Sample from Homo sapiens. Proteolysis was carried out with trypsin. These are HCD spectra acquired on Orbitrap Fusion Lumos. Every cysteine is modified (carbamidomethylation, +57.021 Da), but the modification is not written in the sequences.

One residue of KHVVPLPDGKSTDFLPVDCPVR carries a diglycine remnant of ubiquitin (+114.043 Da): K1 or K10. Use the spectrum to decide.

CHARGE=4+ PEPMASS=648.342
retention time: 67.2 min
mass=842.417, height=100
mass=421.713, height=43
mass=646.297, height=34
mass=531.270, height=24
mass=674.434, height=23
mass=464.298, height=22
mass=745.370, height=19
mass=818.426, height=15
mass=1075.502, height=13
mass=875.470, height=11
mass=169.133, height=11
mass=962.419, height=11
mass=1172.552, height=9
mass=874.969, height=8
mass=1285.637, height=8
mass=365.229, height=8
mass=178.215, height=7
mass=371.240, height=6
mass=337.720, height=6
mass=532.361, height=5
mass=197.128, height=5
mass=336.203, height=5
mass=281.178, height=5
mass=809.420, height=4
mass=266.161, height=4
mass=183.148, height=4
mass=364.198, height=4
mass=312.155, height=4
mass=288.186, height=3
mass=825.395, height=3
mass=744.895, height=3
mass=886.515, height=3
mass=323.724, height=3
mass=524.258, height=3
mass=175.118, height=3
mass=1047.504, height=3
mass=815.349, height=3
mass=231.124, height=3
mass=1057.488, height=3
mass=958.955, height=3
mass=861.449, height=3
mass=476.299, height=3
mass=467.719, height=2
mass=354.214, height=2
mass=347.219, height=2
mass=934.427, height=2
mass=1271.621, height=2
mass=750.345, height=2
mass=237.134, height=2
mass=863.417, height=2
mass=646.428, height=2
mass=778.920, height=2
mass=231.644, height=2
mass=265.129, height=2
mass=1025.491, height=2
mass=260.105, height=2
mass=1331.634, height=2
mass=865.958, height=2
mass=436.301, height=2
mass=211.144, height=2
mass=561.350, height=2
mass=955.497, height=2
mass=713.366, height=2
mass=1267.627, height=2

Ion evidence (b3 at 365.229, b4 at 464.298 and b6 at 674.434) fits K10, not K1. Modification site K10, peptide KHVVPLPDGK[+114.0429]STDFLPVDCPVR.

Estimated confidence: high
Ions assigned: [(175.118, "y1"), (371.240, "y3"), (531.270, "y4"), (646.297, "y5"), (745.370, "y6"), (842.417, "y7"), (421.713, "y7++"), (955.497, "y8"), (958.955, "y16++"), (266.161, "b2"), (365.229, "b3"), (464.298, "b4"), (561.350, "b5"), (281.178, "b5++"), (674.434, "b6"), (337.720, "b6++"), (886.515, "b8"), (744.895, "b13++"), (818.426, "b14++"), (874.969, "b15++"), (354.214, "y3-NH3"), (825.395, "y7-NH3"), (347.219, "b3-H2O"), (809.420, "b14-H2O++"), (865.958, "b15-H2O++"), (436.301, "a4"), (169.133, "internal VP-CO"), (183.148, "internal PL-CO"), (197.128, "internal VP"), (211.144, "internal PL"), (237.134, "internal HV"), (312.155, "internal PVD"), (336.203, "internal HVV"), (875.470, "b15++ iso1")]